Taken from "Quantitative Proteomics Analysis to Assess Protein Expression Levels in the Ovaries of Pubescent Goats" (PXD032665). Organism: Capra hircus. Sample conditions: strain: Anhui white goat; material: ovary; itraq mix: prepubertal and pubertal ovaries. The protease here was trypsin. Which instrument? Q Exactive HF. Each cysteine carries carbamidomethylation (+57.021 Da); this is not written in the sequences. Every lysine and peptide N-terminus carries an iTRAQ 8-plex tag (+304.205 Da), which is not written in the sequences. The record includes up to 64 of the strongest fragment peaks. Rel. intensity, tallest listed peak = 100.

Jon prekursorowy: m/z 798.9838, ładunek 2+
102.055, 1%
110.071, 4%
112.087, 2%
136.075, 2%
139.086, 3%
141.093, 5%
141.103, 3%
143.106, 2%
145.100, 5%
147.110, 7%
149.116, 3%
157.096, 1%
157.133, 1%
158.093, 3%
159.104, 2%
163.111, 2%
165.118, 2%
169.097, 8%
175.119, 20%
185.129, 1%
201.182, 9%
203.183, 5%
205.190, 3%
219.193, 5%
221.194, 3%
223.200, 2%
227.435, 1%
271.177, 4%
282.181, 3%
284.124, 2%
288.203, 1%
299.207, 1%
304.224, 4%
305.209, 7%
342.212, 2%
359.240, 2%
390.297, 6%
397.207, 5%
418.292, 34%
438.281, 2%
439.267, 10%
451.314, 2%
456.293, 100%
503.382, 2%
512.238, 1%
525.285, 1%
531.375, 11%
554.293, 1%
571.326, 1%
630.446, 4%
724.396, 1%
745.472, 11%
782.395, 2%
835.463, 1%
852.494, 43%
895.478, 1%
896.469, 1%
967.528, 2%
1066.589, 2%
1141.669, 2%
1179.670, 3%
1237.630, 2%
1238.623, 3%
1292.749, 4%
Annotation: R-NH3 immonium at 112.087 | internal-PA-CO at 141.103 | internal-AL-CO at 157.133 | y1-NH3 at 158.093 | internal-PA at 169.097 | y1 at 175.119 | internal-AL at 185.129 | y2-NH3 at 271.177 | internal-PAL at 282.181 | internal-DPA at 284.124 | y2 at 288.203 | y3-NH3 at 342.212 | y3 at 359.240 | a1 at 390.297 | internal-DPAL at 397.207 | b1 at 418.292 | y4-H2O at 438.281 | y4-NH3 at 439.267 | y4 at 456.293 | a2 at 503.382 | y10-NH3²⁺ at 525.285 | b2 at 531.375 | y5-NH3 at 554.293 | y5 at 571.326 | b3 at 630.446 | b4 at 745.472 | y8-NH3 at 835.463 | y8 at 852.494 | y9 at 967.528 | y10 at 1066.589 | b8 at 1141.669 | y11 at 1179.670
Ranking:
#1 LIVDPALDPALR 0.99
Mods: only the fixed ones | Elemental formula: C66[13C]7H125N18[15N]O20 | Precursor mass error: -1.4 ppm | Backbone bonds with an ion: 9 of 11 | Observed mass: 1595.953 Da